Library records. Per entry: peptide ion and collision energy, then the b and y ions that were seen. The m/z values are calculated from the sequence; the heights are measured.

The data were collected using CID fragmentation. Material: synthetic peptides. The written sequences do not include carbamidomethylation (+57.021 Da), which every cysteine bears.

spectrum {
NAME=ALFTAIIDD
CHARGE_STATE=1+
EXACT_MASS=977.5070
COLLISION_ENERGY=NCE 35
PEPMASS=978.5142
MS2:
362.156, 1 [y3] | 433.245, 2 [b4] | 475.240, 2 [y4]
504.282, 19 [b5] | 546.277, 5 [y5] | 617.366, 100 [b6]
647.325, 6 [y6] | 730.450, 92 [b7] | 794.393, 6 [y7]
845.477, 47 [b8] | 907.477, 3 [y8]
}

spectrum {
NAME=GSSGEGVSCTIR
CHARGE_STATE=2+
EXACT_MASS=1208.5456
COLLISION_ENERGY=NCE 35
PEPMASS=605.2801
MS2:
175.119, 4 [y1] | 288.203, 5 [y2] | 289.114, 7 [b4]
389.251, 11 [y3] | 418.157, 13 [b5] | 461.227, 4 [y8^2]
475.178, 4 [b6] | 489.737, 1 [y9^2] | 533.253, 37 [y10^2]
549.281, 21 [y4] | 574.247, 35 [b7] | 576.769, 9 [y11^2]
636.313, 100 [y5] | 661.279, 7 [b8] | 735.382, 11 [y6]
792.403, 47 [y7] | 821.309, 3 [b9] | 921.446, 5 [y8]
922.357, 16 [b10] | 978.467, 4 [y9] | 1035.441, 1 [b11]
1065.499, 5 [y10]
}

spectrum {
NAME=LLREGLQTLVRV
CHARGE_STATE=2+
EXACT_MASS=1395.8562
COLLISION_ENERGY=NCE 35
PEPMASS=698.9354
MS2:
227.175, 5 [b2] | 274.187, 12 [y2] | 373.256, 8 [y3]
383.277, 33 [b3] | 405.745, 2 [b7^2] | 456.269, 10 [b8^2]
486.340, 14 [y4] | 512.319, 31 [b4] | 562.345, 6 [b10^2]
569.341, 12 [b5] | 585.851, 28 [y10^2] | 587.388, 29 [y5]
640.396, 89 [b11^2] | 642.393, 18 [y11^2] | 682.425, 17 [b6]
715.446, 27 [y6] | 810.483, 31 [b7] | 828.530, 20 [y7]
885.552, 100 [y8] | 911.531, 34 [b8] | 1014.594, 96 [y9]
1024.615, 53 [b9] | 1123.683, 55 [b10]
}

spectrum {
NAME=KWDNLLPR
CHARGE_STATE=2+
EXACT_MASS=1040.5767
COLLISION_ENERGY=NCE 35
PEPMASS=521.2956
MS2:
175.119, 3 [y1] | 272.172, 16 [y2] | 272.629, 2 [b4^2]
315.182, 5 [b2] | 385.256, 13 [y3] | 385.713, 2 [b6^2]
430.208, 15 [b3] | 457.248, 3 [y7^2] | 498.340, 7 [y4]
612.383, 34 [y5] | 657.336, 3 [b5] | 727.410, 48 [y6]
770.420, 11 [b6] | 913.489, 100 [y7]
}

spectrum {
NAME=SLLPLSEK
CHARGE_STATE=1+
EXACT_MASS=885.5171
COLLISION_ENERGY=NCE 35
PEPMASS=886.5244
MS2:
363.187, 12 [y3] | 411.260, 2 [b4] | 476.271, 2 [y4]
524.344, 2 [b5] | 573.324, 100 [y5] | 611.376, 3 [b6]
686.408, 15 [y6] | 740.419, 4 [b7]
}

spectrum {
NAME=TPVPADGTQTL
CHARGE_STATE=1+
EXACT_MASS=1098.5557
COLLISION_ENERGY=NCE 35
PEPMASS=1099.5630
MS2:
466.266, 3 [b5] | 581.293, 12 [b6] | 634.304, 2 [y6]
638.314, 1 [b7] | 739.362, 3 [b8] | 802.394, 100 [y8]
867.421, 9 [b9] | 901.463, 10 [y9] | 968.468, 9 [b10]
998.515, 2 [y10]
}